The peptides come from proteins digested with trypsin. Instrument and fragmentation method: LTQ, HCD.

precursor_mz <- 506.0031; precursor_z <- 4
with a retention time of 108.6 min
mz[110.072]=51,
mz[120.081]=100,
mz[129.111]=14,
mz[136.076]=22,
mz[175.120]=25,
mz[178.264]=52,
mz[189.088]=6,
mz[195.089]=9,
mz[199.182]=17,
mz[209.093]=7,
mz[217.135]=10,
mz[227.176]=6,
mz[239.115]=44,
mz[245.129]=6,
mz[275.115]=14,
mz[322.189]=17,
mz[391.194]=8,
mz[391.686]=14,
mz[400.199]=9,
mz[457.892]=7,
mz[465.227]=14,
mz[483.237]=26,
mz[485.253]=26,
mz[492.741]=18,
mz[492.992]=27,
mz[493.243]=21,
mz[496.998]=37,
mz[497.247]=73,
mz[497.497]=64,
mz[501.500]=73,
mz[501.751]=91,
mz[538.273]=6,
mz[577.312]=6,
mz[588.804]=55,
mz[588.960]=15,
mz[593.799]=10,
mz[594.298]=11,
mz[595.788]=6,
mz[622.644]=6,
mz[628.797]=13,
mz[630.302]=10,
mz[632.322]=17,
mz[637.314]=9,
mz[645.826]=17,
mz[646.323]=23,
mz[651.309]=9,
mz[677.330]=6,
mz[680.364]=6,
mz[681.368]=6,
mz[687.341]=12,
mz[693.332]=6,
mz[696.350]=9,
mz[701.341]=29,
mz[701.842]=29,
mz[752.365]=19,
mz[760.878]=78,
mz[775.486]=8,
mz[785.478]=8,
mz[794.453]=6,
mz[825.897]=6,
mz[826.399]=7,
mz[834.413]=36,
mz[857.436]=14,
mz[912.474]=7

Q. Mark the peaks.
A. y1 at 175.12 | y2 at 322.19 | y3 at 485.25 | y4 at 632.32 | y6 at 857.44 | y8++ at 588.80 | y9++ at 645.83 | y10++ at 696.35 | b2 at 239.12 | b4 at 483.24 | b5 at 630.30 | y9-NH3++ at 637.31 | y10-H2O++ at 687.34 | y11-H2O++ at 760.88 | y12-H2O++ at 834.41 | b4-H2O at 465.23 | precursor-H2O++++ at 501.50 | precursor-NH3++++ at 501.75 | PF-CO internal at 217.14 | PF internal at 245.13 | imm. H at 110.07 | imm. F at 120.08 | imm. Y at 136.08 | y9++ isotope at 646.32

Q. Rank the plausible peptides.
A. HTPFFTNYRPQFYFR
How sure: 0.99